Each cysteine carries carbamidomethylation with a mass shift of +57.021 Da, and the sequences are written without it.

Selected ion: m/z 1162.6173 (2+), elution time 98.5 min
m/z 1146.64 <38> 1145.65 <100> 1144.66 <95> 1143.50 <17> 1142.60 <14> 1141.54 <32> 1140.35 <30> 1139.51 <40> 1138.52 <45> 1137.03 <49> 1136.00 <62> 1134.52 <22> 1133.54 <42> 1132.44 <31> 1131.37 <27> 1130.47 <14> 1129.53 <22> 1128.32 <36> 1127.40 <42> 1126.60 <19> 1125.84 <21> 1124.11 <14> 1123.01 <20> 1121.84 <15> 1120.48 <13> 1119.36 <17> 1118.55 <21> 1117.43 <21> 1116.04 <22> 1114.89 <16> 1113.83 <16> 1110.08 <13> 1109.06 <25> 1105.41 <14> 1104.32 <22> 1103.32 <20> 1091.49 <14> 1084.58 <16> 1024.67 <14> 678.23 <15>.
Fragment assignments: 678.23 [y6+]
Match: FVFLGAGEAGTGIAELIALEMSK, 0.60

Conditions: Untargeted LC-MS runs of samples labelled Opuntia (prickly pear cactus), in two groups coded E and EndoR that were acquired on different occasions. Digestion enzyme: trypsin. Fragmentation method: CID. Low-resolution MS/MS; allow 0.5 m/z on fragment masses.